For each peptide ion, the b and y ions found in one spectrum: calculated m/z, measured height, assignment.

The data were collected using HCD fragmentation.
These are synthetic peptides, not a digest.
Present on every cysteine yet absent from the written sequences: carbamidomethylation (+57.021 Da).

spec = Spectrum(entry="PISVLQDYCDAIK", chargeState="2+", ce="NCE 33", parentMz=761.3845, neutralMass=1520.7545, mz_array=[147.113, 211.144, 260.197, 298.176, 331.234, 397.245, 446.261, 510.329, 606.292, 638.387, 769.355, 884.382, 916.477, 1012.440, 1125.525, 1191.535, 1224.593, 1311.625, 1424.709], intensity_array=[190, 682, 86, 805, 163, 317, 147, 91, 216, 49, 413, 504, 16, 512, 758, 41, 205, 1000, 96], assignment=["y1", "b2", "y2", "b3", "y3", "b4", "y4", "b5", "y5", "b6", "y6", "y7", "b8", "y8", "y9", "b10", "y10", "y11", "y12"])

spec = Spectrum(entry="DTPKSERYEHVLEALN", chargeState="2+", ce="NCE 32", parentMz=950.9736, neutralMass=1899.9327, mz_array=[133.061, 217.082, 246.145, 314.135, 317.182, 442.230, 446.225, 529.262, 544.275, 553.759, 559.309, 622.289, 671.823, 728.365, 792.886, 795.436, 814.405, 828.405, 842.936, 884.947, 893.460, 977.469, 1106.511, 1243.570, 1342.639, 1455.723, 1459.718], intensity_array=[123, 62, 114, 14, 39, 14, 33, 26, 37, 22, 44, 740, 804, 506, 993, 33, 125, 1000, 78, 212, 66, 30, 122, 114, 74, 26, 18], assignment=["y1", "b2", "y2", "b3", "y3", "b4", "y4", "b5", "y9(2+)", "b9(2+)", "y5", "b10(2+)", "b11(2+)", "b12(2+)", "b13(2+)", "y7", "b7", "b14(2+)", "y14(2+)", "b15(2+)", "y15(2+)", "b8", "b9", "b10", "b11", "b12", "y12"])

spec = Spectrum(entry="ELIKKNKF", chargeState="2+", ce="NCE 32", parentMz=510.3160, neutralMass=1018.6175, mz_array=[166.086, 243.134, 294.181, 306.708, 332.711, 356.218, 389.253, 408.224, 427.777, 445.795, 536.319, 612.408, 664.414, 726.451, 777.498, 854.546, 890.582], intensity_array=[152, 611, 213, 81, 121, 51, 459, 190, 1000, 272, 517, 279, 832, 116, 689, 73, 37], assignment=["y1", "b2", "y2", "b5(2+)", "y5(2+)", "b3", "y6(2+)", "y3", "b7(2+)", "y7(2+)", "y4", "b5", "y5", "b6", "y6", "b7", "y7"])